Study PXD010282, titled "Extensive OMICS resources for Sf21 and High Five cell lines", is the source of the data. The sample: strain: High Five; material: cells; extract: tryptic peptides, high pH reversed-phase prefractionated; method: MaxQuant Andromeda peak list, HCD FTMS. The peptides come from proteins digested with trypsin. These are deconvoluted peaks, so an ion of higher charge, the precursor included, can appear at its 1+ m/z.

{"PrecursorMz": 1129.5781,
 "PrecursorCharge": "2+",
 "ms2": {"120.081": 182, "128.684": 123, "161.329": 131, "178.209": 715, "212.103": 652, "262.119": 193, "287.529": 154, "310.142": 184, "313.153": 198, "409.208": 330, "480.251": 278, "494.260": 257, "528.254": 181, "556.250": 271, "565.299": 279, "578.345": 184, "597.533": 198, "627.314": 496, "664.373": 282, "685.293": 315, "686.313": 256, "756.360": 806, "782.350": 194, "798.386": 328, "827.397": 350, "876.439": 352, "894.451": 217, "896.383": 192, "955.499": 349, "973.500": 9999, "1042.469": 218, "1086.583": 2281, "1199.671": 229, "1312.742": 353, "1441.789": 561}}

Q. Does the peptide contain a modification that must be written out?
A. No, none to report.

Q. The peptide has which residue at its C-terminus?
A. K, that is, lysine.

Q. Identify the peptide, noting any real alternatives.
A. {"FNPNTGWELILPPDVAFEAK": "99%"}

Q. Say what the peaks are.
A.
- 973.500: y9
- 1086.583: y10
- 212.103: NP internal
- 1441.789: y13
- 627.314: PPDVAF internal
- 1312.742: y12
- 876.439: y8
- 955.499: y9-H2O
- 409.208: PPDV internal
- 685.293: PNTGWE internal
- 664.373: y6
- 565.299: y5
- 556.250: b5-H2O
- 494.260: y4
- 1199.671: y11
- 1042.469: b9-NH3
- 313.153: PNT internal
- 262.119: b2
- 310.142: PPD internal
- 120.081: imm. F